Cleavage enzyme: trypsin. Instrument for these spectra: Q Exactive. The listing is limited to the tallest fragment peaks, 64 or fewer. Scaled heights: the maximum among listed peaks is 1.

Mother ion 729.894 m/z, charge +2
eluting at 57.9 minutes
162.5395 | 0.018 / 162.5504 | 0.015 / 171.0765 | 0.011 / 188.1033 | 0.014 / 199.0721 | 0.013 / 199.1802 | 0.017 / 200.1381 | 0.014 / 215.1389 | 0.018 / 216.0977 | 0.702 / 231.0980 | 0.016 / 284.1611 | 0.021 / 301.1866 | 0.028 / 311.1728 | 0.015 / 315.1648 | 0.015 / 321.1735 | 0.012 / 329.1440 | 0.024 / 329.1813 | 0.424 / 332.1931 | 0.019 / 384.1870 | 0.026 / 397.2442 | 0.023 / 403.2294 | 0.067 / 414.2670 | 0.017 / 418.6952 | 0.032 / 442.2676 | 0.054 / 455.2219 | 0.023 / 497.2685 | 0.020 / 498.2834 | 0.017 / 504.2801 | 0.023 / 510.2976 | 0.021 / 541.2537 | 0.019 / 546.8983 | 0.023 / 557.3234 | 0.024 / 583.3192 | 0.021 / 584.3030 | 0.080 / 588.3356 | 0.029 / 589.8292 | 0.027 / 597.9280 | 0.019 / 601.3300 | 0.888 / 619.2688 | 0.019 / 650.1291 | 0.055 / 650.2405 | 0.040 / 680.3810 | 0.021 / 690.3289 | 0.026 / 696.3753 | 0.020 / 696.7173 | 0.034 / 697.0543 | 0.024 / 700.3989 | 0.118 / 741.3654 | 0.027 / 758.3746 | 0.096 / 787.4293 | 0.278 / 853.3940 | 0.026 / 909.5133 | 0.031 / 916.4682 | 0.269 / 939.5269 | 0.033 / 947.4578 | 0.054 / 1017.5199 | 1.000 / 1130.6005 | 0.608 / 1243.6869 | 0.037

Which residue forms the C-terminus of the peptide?
Lysine, K.

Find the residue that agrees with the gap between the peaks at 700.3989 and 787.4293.
The spacing of 87.0304 matches serine (S), whose residue mass is 87.0320.

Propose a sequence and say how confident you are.
1) TNIITESVPTANAK | almost certain

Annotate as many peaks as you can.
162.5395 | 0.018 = unassigned / 162.5504 | 0.015 = unassigned / 171.0765 | 0.011 = unassigned / 188.1033 | 0.014 = a2 / 199.0721 | 0.013 = b2-NH3 / 199.1802 | 0.017 = unassigned / 200.1381 | 0.014 = y2-H2O / 215.1389 | 0.018 = int. IT / 216.0977 | 0.702 = b2 / 231.0980 | 0.016 = int. TE / 284.1611 | 0.021 = int. SVP / 301.1866 | 0.028 = a3 / 311.1728 | 0.015 = b3-H2O / 315.1648 | 0.015 = y3-NH3 / 321.1735 | 0.012 = unassigned / 329.1440 | 0.024 = unassigned / 329.1813 | 0.424 = b3 / 332.1931 | 0.019 = y3 / 384.1870 | 0.026 = int. PTAN / 397.2442 | 0.023 = unassigned / 403.2294 | 0.067 = y4 / 414.2670 | 0.017 = unassigned / 418.6952 | 0.032 = unassigned / 442.2676 | 0.054 = b4 / 455.2219 | 0.023 = int. PTANA / 497.2685 | 0.020 = unassigned / 498.2834 | 0.017 = unassigned / 504.2801 | 0.023 = y5 / 510.2976 | 0.021 = unassigned / 541.2537 | 0.019 = unassigned / 546.8983 | 0.023 = unassigned / 557.3234 | 0.024 = unassigned / 583.3192 | 0.021 = y6-H2O / 584.3030 | 0.080 = y6-NH3 / 588.3356 | 0.029 = unassigned / 589.8292 | 0.027 = unassigned / 597.9280 | 0.019 = unassigned / 601.3300 | 0.888 = y6 / 619.2688 | 0.019 = unassigned / 650.1291 | 0.055 = unassigned / 650.2405 | 0.040 = unassigned / 680.3810 | 0.021 = unassigned / 690.3289 | 0.026 = unassigned / 696.3753 | 0.020 = unassigned / 696.7173 | 0.034 = unassigned / 697.0543 | 0.024 = unassigned / 700.3989 | 0.118 = y7 / 741.3654 | 0.027 = unassigned / 758.3746 | 0.096 = unassigned / 787.4293 | 0.278 = y8 / 853.3940 | 0.026 = unassigned / 909.5133 | 0.031 = unassigned / 916.4682 | 0.269 = y9 / 939.5269 | 0.033 = unassigned / 947.4578 | 0.054 = unassigned / 1017.5199 | 1.000 = y10 / 1130.6005 | 0.608 = y11 / 1243.6869 | 0.037 = y12

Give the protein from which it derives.
Serine/threonine-protein phosphatase 6 regulatory subunit 2-like isoform X1 (LOC113118147, A0A6P6RCA7, Carassius auratus), residues 817 to 830; it is shared, with other genes numbering 1.

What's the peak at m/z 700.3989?
m/z 700.3989 is y7: the last 7 residues (VPTANAK), charge 1+.

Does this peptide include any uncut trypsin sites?
No missed cleavages.

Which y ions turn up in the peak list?
y3, y4, y5, y6, y7, y8, y9, y10, y11 and y12.